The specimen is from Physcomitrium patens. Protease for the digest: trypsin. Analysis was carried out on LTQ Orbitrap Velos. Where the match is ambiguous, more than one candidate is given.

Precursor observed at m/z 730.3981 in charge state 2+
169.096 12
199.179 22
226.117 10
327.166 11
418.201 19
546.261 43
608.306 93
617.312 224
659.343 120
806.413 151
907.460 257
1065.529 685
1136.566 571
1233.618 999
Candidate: IIPAGTTFLQAGRD
Probability: 99%
Modifications: none | Chemical formula: C65H106N18O20 | Precursor mass error: -1.0 ppm | Bonds covered: 8 of 13 | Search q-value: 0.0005
Interpreted peaks:
169.096 → PA internal
199.179 → a2
226.117 → PAG internal
327.166 → PAGT internal
418.201 → y4
546.261 → y5
608.306 → y12-H2O(2+)
617.312 → y12(2+)
659.343 → y6
806.413 → y7
907.460 → y8
1065.529 → y10
1136.566 → y11
1233.618 → y12